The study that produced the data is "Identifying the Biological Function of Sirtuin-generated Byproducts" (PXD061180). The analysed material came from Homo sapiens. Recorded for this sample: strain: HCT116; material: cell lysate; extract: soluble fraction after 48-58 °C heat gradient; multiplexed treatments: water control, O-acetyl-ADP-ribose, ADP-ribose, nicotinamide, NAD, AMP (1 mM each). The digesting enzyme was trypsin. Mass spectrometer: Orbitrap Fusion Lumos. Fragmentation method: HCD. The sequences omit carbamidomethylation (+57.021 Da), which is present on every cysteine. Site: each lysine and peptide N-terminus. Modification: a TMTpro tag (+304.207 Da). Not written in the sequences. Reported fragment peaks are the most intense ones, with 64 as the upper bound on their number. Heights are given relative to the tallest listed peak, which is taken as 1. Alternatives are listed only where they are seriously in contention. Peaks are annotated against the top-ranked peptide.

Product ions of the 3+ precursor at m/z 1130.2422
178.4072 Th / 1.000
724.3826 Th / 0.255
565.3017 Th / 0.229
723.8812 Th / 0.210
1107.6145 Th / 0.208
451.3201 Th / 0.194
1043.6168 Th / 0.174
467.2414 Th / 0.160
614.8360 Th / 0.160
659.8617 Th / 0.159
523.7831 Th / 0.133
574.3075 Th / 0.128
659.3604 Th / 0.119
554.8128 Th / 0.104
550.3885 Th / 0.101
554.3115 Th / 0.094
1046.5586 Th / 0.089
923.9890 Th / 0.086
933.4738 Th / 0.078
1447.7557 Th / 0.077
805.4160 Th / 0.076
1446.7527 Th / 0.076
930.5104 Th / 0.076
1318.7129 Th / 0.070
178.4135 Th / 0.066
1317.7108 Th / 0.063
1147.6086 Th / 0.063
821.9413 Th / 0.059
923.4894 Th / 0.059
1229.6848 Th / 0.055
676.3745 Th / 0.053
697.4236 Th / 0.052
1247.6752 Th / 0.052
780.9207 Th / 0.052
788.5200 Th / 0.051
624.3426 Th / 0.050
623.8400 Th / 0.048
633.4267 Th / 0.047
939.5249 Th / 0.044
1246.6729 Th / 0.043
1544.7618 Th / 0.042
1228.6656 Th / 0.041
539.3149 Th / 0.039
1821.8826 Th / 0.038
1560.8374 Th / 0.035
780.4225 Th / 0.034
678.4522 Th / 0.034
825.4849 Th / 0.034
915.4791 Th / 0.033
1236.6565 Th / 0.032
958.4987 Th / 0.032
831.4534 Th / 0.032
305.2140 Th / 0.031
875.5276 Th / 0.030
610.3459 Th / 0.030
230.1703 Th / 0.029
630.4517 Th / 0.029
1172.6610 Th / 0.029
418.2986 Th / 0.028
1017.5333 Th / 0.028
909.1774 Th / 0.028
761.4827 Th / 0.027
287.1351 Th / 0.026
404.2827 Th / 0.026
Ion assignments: 287.14 = int. TNA, 305.21 = intact tag, 451.32 = y1, 467.24 = b5++, 523.78 = b6++, 539.31 = b2, 550.39 = y2, 554.31 = y7++, 554.81 = y7++ isotope, 565.30 = b7-H2O++, 574.31 = b7++, 614.84 = b8-H2O++, 623.84 = b8++, 624.34 = b8++ isotope, 633.43 = y3-CH4SO, 659.36 = b9++, 659.86 = b9++ isotope, 676.37 = b3, 697.42 = y3, 723.88 = b10++, 724.38 = b10++ isotope, 761.48 = y4-CH4SO, 780.42 = b11++, 780.92 = b11++ isotope, 805.42 = b4, 821.94 = b12-H2O++, 825.48 = y4, 875.53 = y5-CH4SO, 923.49 = b14++, 923.99 = b14++ isotope, 933.47 = b5, 939.52 = y5, 1043.62 = y7-CH4SO, 1046.56 = b6, 1107.61 = y7, 1147.61 = b7, 1172.66 = y8-CH4SO, 1228.67 = b8-H2O, 1236.66 = y8, 1246.67 = b8, 1247.68 = b8 isotope, 1317.71 = b9, 1318.71 = b9 isotope, 1446.75 = b10, 1447.76 = b10 isotope
Call: AYHEQLTVAEITNACFEPANQM(+15.99)VK (confidence 99%)
Chemical formula: C136[13C]14H236N34[15N]4O46S2; Calculated monoisotopic mass: 3387.7088 Da; Error: -1.2 ppm; Explained intensity: 70%; Backbone bonds with an ion: 18 of 23; Species: Homo sapiens; Measured neutral mass: 3387.705 Da; Residues whose order the peaks leave open: A1-Y2, T12-A14, C15-F16, P18-A19